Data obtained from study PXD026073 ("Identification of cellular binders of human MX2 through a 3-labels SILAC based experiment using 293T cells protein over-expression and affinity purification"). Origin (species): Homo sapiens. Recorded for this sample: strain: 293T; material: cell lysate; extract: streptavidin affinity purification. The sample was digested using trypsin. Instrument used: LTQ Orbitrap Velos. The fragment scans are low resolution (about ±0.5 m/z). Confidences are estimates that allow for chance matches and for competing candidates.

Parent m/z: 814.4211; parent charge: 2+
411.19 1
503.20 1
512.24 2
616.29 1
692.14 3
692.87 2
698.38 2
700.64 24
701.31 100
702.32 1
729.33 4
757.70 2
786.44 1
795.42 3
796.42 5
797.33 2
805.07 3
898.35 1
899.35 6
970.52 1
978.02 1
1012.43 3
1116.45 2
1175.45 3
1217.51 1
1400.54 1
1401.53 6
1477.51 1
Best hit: ILPEYLSNWTMEK[+4.0251] [high, 99%]
PTMs: a SILAC label on K13
Formula: C75H110[2H]4N16O22S
Intensity explained: 73%
Backbone bonds with an ion: 7 of 12
Protein's organism: Homo sapiens
Neutral mass: 1626.828 Da
Ion assignments: y(3)+ at 411.19, y(4)+ at 512.24, y(7)+ at 899.35, y(8)+ at 1012.43, y(9)+ at 1175.45, y(11)+ at 1401.53, y(11)++ at 701.31, y(12)++ at 757.70, b(5)+ at 616.29, b(6)+ at 729.33, b(9)+ at 1116.45, b(10)+ at 1217.51, y(6)-NH3+ at 795.42